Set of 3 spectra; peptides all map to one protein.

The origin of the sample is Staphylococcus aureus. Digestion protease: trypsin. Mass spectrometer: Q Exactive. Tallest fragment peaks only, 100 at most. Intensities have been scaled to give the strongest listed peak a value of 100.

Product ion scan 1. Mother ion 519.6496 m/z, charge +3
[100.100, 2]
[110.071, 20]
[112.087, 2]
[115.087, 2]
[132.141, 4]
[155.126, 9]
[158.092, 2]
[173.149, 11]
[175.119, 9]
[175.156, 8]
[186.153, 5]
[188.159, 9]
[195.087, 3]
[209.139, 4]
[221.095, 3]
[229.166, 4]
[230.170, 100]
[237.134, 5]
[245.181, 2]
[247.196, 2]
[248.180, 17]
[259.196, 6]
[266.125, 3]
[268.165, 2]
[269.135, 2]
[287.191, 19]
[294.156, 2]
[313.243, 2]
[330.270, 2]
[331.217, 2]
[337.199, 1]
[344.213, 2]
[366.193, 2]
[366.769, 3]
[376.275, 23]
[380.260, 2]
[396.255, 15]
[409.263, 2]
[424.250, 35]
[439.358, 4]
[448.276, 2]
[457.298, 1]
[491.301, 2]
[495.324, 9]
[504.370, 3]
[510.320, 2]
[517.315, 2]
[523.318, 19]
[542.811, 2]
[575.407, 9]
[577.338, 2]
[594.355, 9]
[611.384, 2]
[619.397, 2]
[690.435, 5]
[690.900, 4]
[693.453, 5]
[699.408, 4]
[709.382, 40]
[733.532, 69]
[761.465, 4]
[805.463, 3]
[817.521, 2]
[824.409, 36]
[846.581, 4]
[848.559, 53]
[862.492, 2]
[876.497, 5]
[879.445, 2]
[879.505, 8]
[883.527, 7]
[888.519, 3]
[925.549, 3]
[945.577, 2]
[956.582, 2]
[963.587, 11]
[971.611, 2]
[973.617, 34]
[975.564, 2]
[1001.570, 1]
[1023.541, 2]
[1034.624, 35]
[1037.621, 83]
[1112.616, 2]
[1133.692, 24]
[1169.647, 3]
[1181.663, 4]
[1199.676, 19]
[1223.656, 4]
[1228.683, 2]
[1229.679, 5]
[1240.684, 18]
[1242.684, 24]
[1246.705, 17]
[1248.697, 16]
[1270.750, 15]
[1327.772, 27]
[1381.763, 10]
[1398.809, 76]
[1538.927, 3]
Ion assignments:
ion	m/z
y1 +K(+229.16)	376.275
y2 +K(+229.16)	733.532
y3 +D	848.559
y4 +D	963.587
y5 +A	1034.624
y6 +V	1133.692
y7 +H	1270.750
b1 +(+229.16)-G	287.191
b2 +H	424.250
b3 +V	523.318
b4 +A	594.355
b5 +D	709.382
b6 +D	824.409
b7 +K(+229.16)	1181.663
y4-H2O	945.577
a1	259.196
a2	396.255
a3	495.324
imm. H	110.071
cleaved tag	230.170
Peptide call: (+229.16)-GHVADDK(+229.16)K(+229.16)
Confidence: secure

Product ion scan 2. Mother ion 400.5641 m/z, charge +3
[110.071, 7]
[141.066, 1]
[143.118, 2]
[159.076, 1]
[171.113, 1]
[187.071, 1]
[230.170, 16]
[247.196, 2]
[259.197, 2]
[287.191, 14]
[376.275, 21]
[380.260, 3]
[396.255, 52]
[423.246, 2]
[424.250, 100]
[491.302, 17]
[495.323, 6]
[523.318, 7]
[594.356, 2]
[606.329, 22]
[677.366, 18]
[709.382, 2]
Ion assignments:
ion	m/z
y1 +K(+229.16)	376.275
y2 +D	491.302
y3 +D	606.329
y4 +A	677.366
b1 +(+229.16)-G	287.191
b2 +H	424.250
b3 +V	523.318
b4 +A	594.356
b5 +D	709.382
a1	259.197
a2	396.255
a3	495.323
internal VA-CO	143.118
internal AD-CO	159.076
internal VA	171.113
internal AD	187.071
imm. H	110.071
cleaved tag	230.170
Peptide call: (+229.16)-GHVADDK(+229.16)
Confidence: secure

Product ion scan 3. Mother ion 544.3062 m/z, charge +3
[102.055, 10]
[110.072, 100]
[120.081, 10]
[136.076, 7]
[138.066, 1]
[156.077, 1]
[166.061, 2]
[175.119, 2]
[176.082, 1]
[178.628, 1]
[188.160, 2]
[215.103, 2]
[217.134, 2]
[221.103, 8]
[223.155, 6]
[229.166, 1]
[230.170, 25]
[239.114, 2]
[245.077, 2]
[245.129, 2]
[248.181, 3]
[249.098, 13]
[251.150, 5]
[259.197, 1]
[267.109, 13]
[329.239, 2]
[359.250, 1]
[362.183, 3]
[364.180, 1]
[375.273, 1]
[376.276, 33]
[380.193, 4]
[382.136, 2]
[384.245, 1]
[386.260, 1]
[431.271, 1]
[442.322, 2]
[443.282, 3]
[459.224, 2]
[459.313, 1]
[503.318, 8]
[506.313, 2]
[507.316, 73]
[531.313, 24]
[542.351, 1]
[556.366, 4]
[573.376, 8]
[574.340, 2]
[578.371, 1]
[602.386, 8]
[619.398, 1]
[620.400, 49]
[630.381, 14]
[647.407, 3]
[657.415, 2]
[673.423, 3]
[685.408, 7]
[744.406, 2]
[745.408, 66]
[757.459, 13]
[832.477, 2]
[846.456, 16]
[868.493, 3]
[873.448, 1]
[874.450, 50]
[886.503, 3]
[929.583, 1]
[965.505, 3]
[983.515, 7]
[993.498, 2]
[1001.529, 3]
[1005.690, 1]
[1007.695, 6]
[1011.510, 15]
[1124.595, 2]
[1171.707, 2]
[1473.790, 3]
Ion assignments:
ion	m/z
y1 +K(+229.16)	376.276
y2 +M	507.316
y3 +L	620.400
y4 +H	757.459
y5 +E	886.503
y6 +D	1001.529
b2 +(+229.16)-GP	384.245
b3 +F	531.313
b4 +V	630.381
b5 +D	745.408
b6 +E	874.450
b7 +H	1011.510
b8 +L	1124.595
y1-NH3	359.250
y3-H2O	602.386
y5-H2O	868.493
y6-H2O	983.515
b7-H2O	993.498
a1	259.197
a3	503.318
a6	846.456
internal VD	215.103
internal PF-CO	217.134
internal HL-CO	223.155
internal EH-CO	239.114
internal DE	245.077
internal PF	245.129
internal EH-H2O	249.098
internal HL	251.150
internal EH	267.109
internal EHL-H2O	362.183
internal EHL	380.193
internal DEH	382.136
internal PFVD	459.224
imm. E	102.055
imm. H	110.072
imm. F	120.081
cleaved tag	230.170
Peptide call: (+229.16)-GPFVDEHLMK(+229.16)
Confidence: secure

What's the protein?
Small ribosomal subunit protein uS19 (rpsS, P66493).

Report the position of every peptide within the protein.
GPFVDEHLMK (8-17), GHVADDK (82-88), GHVADDKK (82-89).

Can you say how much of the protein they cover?
That is 18 of 92 residues, so 20%.